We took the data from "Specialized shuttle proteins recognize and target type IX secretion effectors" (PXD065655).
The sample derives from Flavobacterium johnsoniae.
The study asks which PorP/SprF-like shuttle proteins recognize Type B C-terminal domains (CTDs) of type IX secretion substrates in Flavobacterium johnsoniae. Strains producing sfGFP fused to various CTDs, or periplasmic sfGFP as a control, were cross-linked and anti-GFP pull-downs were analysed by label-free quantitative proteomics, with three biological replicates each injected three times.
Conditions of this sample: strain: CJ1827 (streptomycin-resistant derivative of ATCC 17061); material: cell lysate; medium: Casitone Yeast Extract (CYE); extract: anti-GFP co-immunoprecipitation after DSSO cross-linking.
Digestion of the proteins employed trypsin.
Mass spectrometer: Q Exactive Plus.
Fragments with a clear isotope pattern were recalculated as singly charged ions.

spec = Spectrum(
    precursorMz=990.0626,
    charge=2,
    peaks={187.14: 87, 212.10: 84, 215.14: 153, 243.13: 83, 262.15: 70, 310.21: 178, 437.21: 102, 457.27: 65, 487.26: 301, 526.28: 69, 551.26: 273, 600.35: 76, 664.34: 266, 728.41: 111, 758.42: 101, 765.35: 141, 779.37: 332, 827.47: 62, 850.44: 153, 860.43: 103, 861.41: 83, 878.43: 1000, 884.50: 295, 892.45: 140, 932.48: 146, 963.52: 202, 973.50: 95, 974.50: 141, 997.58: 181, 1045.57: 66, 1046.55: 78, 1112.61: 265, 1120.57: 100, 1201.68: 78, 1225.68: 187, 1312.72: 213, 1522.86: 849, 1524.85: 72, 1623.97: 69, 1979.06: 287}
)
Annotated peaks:
187.14: a2
215.14: b2
243.13: int. IE
310.21: b3-H2O
457.27: b4
487.26: y4
600.35: y5
728.41: y6
827.47: y7
884.50: y8
997.58: y9
1112.61: y10
1225.68: y11
1312.72: y12
1522.86: y14
Proposed sequence: LTIEPLSLDIGVQLPTNR
Confidence: firm, 99%
Other candidates: none close
Modified residues: none
Precursor error: +0.4 ppm
Intensity explained: 42%
Bond coverage: 11 of 17
Taxon: Flavobacterium johnsoniae
Precursor neutral mass: 1978.111 Da
Residues whose order the peaks leave open: L1-T2, I3-E4, P5-L6, P15-R18